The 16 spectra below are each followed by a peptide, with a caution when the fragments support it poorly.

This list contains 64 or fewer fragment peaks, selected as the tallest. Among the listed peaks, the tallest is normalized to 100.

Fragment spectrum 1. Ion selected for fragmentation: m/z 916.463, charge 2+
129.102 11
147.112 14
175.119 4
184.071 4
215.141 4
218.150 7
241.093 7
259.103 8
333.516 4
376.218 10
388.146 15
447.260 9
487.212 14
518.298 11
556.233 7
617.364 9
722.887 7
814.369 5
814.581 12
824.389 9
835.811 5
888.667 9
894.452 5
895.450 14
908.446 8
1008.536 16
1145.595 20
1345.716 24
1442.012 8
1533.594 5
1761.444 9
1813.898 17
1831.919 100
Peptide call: (+57.02)-NSEVSLHIYDVAAGTAK - 75%; alternatively anything else - 25%
Marked peaks:
129.102 y1-H2O
147.112 y1
218.150 y2
241.093 b2-H2O
259.103 b2
376.218 y4
388.146 b3
447.260 y5
487.212 b4
518.298 y6
556.233 b5-H2O
617.364 y7
722.887 y14^2
824.389 b7
895.450 y9
1008.536 y10
1145.595 y11
1345.716 y13
1831.919 p

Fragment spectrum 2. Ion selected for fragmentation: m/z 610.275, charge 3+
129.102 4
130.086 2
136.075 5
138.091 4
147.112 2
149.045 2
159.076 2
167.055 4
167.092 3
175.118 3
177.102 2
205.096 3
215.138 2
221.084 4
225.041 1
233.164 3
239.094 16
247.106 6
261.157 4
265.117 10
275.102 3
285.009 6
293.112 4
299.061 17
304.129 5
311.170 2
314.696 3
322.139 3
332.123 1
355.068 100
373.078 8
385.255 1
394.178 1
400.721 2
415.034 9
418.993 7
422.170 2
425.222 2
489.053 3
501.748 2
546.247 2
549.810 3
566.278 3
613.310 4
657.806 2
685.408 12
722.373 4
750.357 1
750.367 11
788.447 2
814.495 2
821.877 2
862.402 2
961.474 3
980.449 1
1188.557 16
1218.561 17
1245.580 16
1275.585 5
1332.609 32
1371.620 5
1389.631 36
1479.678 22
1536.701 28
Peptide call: EYFGSGGESDD(+57.02)SRPIR - 65%; alternatively anything else - 35%
Marked peaks:
136.075 imm Y
175.118 y1
265.117 a2
275.102 b2-H2O
293.112 b2
314.696 y5^2
385.255 y3
400.721 y6^2
422.170 b3-H2O
501.748 y8^2
657.806 y12-H2O^2
1188.557 y10
1245.580 y11
1332.609 y12
1371.620 y13-H2O
1389.631 y13
1536.701 y14

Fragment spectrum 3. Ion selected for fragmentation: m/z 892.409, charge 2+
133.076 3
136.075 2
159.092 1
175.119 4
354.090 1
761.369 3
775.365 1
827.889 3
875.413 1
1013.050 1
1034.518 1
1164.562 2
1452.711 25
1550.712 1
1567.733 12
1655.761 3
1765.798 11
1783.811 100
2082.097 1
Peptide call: TN(+0.98)DPFDKNVQYDAAGK - 55%; alternatively anything else - 45%
Marked peaks:
136.075 imm Y
775.365 y14-H2O^2
1452.711 y13
1550.712 y14-NH3
1567.733 y14
1783.811 p

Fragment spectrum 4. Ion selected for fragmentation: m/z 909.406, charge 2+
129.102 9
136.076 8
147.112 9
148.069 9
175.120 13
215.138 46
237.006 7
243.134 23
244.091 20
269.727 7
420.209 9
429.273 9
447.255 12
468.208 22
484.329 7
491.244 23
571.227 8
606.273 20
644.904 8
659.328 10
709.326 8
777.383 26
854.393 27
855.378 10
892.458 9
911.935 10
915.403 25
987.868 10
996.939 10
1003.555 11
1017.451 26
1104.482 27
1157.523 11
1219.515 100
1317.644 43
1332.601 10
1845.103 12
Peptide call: ELADGIDSYTFDASE(+57.02)K - 75%; alternatively anything else - 25%
Marked peaks:
129.102 y1-H2O
136.076 imm Y
147.112 y1
215.138 a2
243.134 b2
244.091 internal ADG
420.209 y3
468.208 b5-H2O
491.244 y4
606.273 y5
854.393 y7
1017.451 y8
1104.482 y9
1219.515 y10
1332.601 y11

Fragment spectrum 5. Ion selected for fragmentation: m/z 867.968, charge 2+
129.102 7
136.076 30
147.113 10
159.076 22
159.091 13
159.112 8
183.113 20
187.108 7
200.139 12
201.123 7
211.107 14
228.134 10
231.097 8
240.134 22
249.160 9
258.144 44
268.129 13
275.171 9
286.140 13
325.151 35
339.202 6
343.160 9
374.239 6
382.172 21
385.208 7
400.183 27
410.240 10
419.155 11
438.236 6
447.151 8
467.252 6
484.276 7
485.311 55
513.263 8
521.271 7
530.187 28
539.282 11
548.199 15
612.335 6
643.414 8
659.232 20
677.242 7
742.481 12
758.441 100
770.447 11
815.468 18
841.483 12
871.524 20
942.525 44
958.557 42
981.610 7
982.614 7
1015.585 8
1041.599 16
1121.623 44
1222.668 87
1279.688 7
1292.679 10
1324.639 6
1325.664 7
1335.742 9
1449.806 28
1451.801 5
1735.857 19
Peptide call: E(+57.02)VNITYSLPSSLVQK - 55%; alternatively (+57.02)-EVNITYSLPSSLVQK - 15%; alternatively anything else - 30%
Localization is not certain.
Marked peaks, assuming the first:
129.102 y1-H2O
136.076 imm Y
147.113 y1
159.076 a1
183.113 internal SL-H2O
200.139 internal NI-CO
201.123 internal SL
228.134 internal NI
258.144 a2
268.129 b2-H2O
275.171 y2
286.140 b2
374.239 y3
382.172 b3-H2O
385.208 internal SLPS
400.183 b3
484.276 internal PSSLV
513.263 b4
612.335 internal PSSLVQ
758.441 y7
871.524 y8
958.557 y9
1121.623 y10
1222.668 y11
1335.742 y12
1449.806 y13

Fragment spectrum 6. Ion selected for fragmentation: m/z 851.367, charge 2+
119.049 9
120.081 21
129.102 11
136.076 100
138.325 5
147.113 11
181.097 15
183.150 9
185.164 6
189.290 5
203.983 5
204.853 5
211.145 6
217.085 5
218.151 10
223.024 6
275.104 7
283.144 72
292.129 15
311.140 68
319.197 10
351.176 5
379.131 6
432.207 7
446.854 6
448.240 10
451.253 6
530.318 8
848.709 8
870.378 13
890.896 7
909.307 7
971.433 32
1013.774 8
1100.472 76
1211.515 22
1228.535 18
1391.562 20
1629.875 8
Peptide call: YFYQETSD(+57.02)YETAK - 70%; alternatively anything else - 30%
Marked peaks:
120.081 imm F
129.102 y1-H2O
136.076 imm Y
147.113 y1
218.151 y2
283.144 a2
292.129 internal YQ
311.140 b2
319.197 y3
448.240 y4
870.378 y7
971.433 y8
1100.472 y9
1211.515 y10-NH3
1228.535 y10

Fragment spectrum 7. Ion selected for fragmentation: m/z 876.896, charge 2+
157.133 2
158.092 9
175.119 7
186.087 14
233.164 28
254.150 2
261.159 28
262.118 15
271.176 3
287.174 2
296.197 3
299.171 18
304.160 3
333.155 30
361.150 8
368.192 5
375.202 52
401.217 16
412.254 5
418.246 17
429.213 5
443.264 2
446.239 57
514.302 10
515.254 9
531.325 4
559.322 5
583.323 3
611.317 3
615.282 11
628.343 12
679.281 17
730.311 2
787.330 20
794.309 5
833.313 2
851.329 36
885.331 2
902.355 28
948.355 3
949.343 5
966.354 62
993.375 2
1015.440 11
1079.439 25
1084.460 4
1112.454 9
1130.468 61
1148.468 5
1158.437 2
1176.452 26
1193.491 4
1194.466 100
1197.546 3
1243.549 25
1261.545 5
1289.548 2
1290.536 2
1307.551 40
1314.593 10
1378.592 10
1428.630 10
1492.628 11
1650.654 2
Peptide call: none found

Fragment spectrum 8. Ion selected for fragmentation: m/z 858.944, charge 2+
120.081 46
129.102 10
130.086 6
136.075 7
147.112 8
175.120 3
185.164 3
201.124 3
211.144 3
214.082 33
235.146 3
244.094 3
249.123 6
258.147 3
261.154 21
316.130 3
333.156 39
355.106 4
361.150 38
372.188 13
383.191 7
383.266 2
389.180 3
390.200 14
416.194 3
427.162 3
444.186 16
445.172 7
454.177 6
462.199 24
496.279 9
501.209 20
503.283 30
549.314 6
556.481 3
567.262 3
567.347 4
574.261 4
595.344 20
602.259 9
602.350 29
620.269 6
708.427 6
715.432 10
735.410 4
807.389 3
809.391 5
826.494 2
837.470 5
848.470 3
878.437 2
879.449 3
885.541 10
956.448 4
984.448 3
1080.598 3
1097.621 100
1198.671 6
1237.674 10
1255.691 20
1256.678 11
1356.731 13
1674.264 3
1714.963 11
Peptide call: (+27.99)-ANFTGTPDGLIVIENK - 90%
Marked peaks:
120.081 imm F
129.102 y1-H2O
130.086 y1-NH3
147.112 y1
214.082 b2
244.094 internal EN
249.123 internal FT
261.154 y2
333.156 a3
361.150 b3
372.188 y3-H2O
383.191 internal PDGL
383.266 internal GLIV
390.200 y3
444.186 b4-H2O
445.172 b4-NH3
462.199 b4
496.279 internal PDGLI
501.209 b5-H2O
503.283 y4
549.314 y10^2
595.344 internal PDGLIV
602.259 b6-H2O
602.350 y5
620.269 b6
715.432 y6
885.541 y8
984.448 b10-H2O
1080.598 y10-NH3
1097.621 y10
1198.671 y11
1237.674 y12-H2O
1255.691 y12
1356.731 y13

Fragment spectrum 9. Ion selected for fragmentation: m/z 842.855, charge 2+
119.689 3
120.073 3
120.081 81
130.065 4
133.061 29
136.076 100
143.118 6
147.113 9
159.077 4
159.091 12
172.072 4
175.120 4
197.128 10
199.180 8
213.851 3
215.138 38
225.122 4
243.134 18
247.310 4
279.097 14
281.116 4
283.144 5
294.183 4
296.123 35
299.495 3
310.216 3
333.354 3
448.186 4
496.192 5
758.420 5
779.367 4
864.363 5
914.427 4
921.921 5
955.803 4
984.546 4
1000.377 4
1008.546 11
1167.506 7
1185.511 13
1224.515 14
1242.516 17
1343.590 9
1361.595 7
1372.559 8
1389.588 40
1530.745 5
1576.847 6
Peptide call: ELFANDHGWDGFYN - 80%; alternatively anything else - 20%
Marked peaks:
120.081 imm F
133.061 y1
136.076 imm Y
159.091 imm W
215.138 a2
225.122 b2-H2O
243.134 b2
279.097 y2-NH3
296.123 y2
448.186 internal FAND
496.192 internal DHGW
1224.515 b11-H2O
1242.516 b11
1361.595 a12
1372.559 b12-NH3
1389.588 b12

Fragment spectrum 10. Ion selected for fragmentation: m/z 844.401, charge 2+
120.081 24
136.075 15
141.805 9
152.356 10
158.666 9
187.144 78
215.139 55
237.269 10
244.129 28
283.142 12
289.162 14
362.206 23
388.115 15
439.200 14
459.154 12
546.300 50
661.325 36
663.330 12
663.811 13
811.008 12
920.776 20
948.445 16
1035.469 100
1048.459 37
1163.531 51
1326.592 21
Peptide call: not identified

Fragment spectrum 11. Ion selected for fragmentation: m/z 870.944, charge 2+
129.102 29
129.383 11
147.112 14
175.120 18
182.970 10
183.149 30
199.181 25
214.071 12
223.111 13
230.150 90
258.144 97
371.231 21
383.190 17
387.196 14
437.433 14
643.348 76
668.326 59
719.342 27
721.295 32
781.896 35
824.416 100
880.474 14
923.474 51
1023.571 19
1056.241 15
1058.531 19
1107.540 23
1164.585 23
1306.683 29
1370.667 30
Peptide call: (+57.02)-SLISNM(+15.99)VVGVSEGFTK - 35%; alternatively anything else - 65%
Marked peaks:
129.102 y1-H2O
147.112 y1
230.150 a2
258.144 b2
371.231 b3
668.326 y6
719.342 b6
824.416 y8
923.474 y9
1370.667 y13

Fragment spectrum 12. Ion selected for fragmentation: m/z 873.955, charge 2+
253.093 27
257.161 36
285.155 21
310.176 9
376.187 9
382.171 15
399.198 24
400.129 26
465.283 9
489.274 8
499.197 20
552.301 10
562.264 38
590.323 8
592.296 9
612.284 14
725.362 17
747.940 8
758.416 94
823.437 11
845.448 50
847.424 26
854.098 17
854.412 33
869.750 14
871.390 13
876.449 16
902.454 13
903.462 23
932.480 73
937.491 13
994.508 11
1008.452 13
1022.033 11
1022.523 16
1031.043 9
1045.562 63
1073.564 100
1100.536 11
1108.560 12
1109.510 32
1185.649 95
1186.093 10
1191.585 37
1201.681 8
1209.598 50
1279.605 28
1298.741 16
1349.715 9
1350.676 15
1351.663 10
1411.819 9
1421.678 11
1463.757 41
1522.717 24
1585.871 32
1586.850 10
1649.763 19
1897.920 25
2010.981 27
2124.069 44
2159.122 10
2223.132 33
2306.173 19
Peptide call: (+57.02)-NLNYIGLGQLDLDNK - 40%; alternatively anything else - 60%
Marked peaks:
257.161 a2
285.155 b2
376.187 y3
382.171 b3-NH3
399.198 b3
489.274 y4
562.264 b4
845.448 b7
902.454 y8
1185.649 y11

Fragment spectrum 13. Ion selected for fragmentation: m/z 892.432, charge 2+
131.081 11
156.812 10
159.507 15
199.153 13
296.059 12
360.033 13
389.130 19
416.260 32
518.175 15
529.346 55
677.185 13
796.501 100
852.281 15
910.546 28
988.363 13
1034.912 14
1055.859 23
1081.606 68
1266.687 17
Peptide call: (+57.02)-TDDEGQGNNPAVIAAVR - 25%; alternatively TDD(+57.02)EGQGNNPAVIAAVR - 10%; alternatively TD(+57.02)DEGQGNNPAVIAAVR - 10%; alternatively anything else - 55%
Localization is not certain.
Marked peaks, assuming the first:
131.081 a1
389.130 b3
416.260 y4
518.175 b4
529.346 y5
796.501 y8
910.546 y9
988.363 b9
1081.606 y11
1266.687 y13

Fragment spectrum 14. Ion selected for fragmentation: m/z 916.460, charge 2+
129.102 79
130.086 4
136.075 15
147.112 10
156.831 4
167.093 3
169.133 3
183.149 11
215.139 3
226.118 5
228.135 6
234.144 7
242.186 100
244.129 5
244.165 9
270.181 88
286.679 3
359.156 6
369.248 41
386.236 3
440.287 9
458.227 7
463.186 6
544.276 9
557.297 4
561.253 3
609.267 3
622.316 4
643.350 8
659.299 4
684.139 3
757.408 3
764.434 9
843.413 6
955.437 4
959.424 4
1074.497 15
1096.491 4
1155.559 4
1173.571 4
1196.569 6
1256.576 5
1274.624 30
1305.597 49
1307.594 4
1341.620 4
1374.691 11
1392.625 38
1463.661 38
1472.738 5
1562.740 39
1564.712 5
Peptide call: DKDVVTVSNTLDYFSK at M+1 - 99%
Marked peaks:
129.102 y1-H2O
130.086 y1-NH3
136.075 imm Y
147.112 y1
226.118 b2-H2O
234.144 y2
244.129 b2
359.156 b3
458.227 b4
544.276 y4
557.297 b5
659.299 y5
757.408 b7
1074.497 y9
1155.559 y10-H2O
1173.571 y10
1274.624 y11
1472.738 y13

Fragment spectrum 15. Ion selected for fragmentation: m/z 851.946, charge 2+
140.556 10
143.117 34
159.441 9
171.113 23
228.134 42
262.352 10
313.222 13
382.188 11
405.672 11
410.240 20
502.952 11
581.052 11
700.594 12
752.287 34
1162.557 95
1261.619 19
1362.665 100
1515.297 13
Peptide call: GLGITVSSEVVTGSPD(+57.02)K - 20%; alternatively GLGITVSSE(+57.02)VVTGSPDK - 15%; alternatively anything else - 65%
Localization is not certain.
Marked peaks, assuming the first:
143.117 a2
171.113 b2
228.134 b3
1162.557 y11
1261.619 y12
1362.665 y13

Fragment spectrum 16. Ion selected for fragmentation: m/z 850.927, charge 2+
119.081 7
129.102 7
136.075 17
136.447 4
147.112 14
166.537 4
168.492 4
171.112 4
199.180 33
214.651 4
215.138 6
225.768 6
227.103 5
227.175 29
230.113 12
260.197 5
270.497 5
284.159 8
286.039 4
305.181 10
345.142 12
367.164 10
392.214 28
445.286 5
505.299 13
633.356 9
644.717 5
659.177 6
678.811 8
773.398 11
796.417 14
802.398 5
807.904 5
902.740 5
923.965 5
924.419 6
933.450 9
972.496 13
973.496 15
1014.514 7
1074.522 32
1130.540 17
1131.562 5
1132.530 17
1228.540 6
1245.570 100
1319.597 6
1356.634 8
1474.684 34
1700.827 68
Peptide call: ILTQN(+0.98)GNYYQISGTK - 95%
Marked peaks:
129.102 y1-H2O
136.075 imm Y
147.112 y1
199.180 a2
215.138 internal LT
227.175 b2
230.113 internal TQ
305.181 y3
345.142 internal TQN(+0.98)
392.214 y4
505.299 y5
633.356 y6
678.811 y12-NH3^2
796.417 y7
1130.540 y10
1228.540 y11-NH3
1245.570 y11
1474.684 y13

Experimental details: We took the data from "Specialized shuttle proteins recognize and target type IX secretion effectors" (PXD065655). This one is from Flavobacterium johnsoniae. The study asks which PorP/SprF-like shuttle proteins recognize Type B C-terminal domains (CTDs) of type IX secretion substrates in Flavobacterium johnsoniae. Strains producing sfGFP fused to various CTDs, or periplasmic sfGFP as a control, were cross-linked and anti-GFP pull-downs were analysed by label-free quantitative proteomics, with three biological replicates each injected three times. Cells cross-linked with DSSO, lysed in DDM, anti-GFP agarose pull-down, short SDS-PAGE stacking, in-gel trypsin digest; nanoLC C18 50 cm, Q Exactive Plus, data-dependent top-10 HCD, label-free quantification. Peptides were generated by digestion with trypsin. The measurements were made on Q Exactive Plus. Charge deconvolution was applied to those fragments whose charge was readable.